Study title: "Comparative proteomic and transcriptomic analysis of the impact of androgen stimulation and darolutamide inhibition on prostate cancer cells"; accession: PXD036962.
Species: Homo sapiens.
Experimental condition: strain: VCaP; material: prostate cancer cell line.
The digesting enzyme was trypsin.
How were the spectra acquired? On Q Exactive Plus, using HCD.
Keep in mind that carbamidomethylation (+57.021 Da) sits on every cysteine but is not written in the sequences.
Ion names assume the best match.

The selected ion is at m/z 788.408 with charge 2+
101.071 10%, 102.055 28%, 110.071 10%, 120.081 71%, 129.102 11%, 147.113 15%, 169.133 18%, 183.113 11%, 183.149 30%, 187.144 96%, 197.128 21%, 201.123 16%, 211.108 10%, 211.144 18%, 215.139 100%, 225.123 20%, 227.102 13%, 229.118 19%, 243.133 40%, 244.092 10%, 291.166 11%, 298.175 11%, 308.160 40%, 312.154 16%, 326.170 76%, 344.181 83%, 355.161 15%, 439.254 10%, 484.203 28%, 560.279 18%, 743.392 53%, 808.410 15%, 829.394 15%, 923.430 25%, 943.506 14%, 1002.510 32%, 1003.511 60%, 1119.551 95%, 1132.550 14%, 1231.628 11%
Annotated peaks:
ion	m/z
y1 +K	147.113
y3 +GS	291.166
y8	808.410
y9 +D	923.430
y11 +PV	1119.551
y11++	560.279
b2 +EL	243.133
b3 +T	344.181
y1-H2O	129.102
b2-H2O	225.123
b3-H2O	326.170
b4-H2O	439.254
a1	102.055
a2	215.139
PV-CO internal	169.133
LP-CO internal	183.149
PV internal	197.128
LD-CO internal	201.123
LP internal	211.144
LD internal	229.118
PVD internal	312.154
Peptide call: ELTLPVDSTTLDGSK, 99%
Molecular formula: C67H114N16O27; Theoretical neutral mass: 1574.8039 Da; Intensity explained: 57%; Bond coverage: 7 of 14; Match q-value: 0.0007; Measured neutral mass: 1574.801 Da